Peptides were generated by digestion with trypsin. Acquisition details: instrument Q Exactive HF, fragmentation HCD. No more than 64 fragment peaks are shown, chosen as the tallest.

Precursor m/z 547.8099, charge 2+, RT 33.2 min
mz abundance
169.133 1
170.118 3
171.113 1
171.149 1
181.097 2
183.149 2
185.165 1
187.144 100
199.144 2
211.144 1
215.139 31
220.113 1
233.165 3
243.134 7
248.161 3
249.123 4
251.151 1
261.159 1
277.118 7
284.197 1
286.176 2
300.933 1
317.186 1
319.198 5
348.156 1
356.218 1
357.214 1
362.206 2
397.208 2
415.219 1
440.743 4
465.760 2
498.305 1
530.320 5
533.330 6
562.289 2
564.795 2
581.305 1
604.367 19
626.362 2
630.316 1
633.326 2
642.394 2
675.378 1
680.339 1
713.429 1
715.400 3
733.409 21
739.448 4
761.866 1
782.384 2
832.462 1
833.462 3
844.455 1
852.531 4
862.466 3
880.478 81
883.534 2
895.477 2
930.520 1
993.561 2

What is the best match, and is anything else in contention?
TLFEAK(hib)ATK (confidence 0.90)

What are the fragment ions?
* 187.14 = a2
* 880.48 = y7
* 215.14 = b2
* 733.41 = y6
* 604.37 = y5
* 277.12 = internal-FE
* 533.33 = y4
* 319.20 = y3
* 440.74 = y7 2+
* 249.12 = internal-FE-CO
* 248.16 = y2
* 233.17 = internal-LF-CO
* 862.47 = y7-H2O
* 715.40 = y6-H2O
* 362.21 = b3
* 286.18 = internal-AK(hib)
* 562.29 = b5
* 993.56 = y8
* 397.21 = internal-EAK(hib)-H2O
* 415.22 = internal-EAK(hib)
* 348.16 = internal-FEA
* 357.21 = internal-AK(hib)A
* 261.16 = internal-LF

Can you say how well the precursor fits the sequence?
From the calculated m/z, 547.8082, an error of +3.0 ppm follows.